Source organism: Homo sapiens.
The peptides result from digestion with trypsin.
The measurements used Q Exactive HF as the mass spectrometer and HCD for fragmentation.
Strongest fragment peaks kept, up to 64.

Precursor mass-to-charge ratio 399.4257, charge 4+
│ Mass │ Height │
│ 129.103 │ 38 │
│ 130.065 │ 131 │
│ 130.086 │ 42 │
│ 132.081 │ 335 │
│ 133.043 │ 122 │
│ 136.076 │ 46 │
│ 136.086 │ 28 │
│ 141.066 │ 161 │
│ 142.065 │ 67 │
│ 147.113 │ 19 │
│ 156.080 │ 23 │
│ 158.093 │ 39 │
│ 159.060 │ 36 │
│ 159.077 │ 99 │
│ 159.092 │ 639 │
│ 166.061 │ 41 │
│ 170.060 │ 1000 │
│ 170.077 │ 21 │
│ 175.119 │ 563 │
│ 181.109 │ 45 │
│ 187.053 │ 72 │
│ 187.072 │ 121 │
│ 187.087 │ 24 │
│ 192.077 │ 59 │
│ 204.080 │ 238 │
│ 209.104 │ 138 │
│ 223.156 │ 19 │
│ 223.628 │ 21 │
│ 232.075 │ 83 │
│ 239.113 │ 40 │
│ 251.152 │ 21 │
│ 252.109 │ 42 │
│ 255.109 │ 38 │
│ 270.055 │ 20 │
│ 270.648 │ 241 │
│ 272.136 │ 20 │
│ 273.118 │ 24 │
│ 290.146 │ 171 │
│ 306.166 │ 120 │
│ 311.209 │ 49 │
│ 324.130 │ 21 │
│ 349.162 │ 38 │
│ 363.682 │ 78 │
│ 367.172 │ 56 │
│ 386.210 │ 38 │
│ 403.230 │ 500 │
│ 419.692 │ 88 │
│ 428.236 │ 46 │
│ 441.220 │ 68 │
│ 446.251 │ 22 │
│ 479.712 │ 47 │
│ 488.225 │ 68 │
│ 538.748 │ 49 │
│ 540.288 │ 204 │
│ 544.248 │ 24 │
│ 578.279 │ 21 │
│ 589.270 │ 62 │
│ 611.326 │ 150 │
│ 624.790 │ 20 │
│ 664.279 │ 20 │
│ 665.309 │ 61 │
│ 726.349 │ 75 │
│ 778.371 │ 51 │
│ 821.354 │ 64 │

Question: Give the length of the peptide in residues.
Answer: A total of 12 residues.

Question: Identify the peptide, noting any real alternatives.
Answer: WC[Carbamidomethyl]ATTHNYDRDR - 0.99

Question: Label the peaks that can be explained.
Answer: 175.119 [y1] | 290.146 [y2] | 446.251 [y3] | 223.628 [y3^2] | 419.692 [y6^2] | 488.225 [y7^2] | 538.748 [y8^2] | 589.270 [y9^2] | 624.790 [y10^2] | 158.093 [y1-NH3] | 272.136 [y2-H2O] | 273.118 [y2-NH3] | 428.236 [y3-H2O] | 544.248 [y4-NH3] | 821.354 [y6-NH3] | 479.712 [y7-NH3^2] | 133.043 [imm C(cam)] | 136.076 [imm Y] | 159.092 [imm W]

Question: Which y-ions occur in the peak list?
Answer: y1, y2, y3, y6, y7, y8, y9 and y10.

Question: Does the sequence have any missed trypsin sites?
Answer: The peptide has 1, after R10.

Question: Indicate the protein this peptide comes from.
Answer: Hepatocyte growth factor activator serine protease (HGFAC, Q04756), residues 132 to 143.

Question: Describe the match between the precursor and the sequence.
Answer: Referenced to the computed m/z of 399.4258, the error is -0.4 ppm.